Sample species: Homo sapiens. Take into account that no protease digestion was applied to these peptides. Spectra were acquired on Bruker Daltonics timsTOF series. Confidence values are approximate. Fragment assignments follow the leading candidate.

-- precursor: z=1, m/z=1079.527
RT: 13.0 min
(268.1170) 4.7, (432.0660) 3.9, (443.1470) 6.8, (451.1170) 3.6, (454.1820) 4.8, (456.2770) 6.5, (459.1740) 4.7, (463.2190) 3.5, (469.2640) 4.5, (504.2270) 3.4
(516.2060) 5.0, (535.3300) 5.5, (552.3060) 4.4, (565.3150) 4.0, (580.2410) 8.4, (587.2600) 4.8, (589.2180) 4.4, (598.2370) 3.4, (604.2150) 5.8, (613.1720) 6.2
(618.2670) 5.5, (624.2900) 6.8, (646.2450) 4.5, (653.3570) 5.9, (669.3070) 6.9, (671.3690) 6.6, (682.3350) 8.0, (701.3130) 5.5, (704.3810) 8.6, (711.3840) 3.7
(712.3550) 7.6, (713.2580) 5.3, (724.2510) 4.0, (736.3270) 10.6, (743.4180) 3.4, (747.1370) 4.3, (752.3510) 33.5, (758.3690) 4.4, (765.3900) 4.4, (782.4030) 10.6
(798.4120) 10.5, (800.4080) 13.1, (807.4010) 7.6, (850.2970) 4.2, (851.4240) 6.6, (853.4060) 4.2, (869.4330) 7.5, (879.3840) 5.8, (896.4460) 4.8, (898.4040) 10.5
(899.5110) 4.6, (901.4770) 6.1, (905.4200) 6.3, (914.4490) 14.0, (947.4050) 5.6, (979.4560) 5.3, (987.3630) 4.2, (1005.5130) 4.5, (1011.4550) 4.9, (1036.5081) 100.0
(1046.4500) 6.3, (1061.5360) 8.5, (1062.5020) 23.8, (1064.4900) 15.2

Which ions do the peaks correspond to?
456.2770 = b4, 459.1740 = internal-NTEN, 552.3060 = b5-H2O, 653.3570 = b6-H2O, 671.3690 = b6, 752.3510 = y6, 782.4030 = b7-H2O, 800.4080 = b7, 851.4240 = y7, 896.4460 = b8-H2O, 914.4490 = b8, 1062.5020 = precursor-NH3

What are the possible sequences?
- EVVKNTENF (prob. 99%)

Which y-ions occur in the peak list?
y6 and y7.

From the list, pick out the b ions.
b4, b6, b7 and b8.

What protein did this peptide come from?
Dystonin (DST, Q03001), residues 3702 to 3710.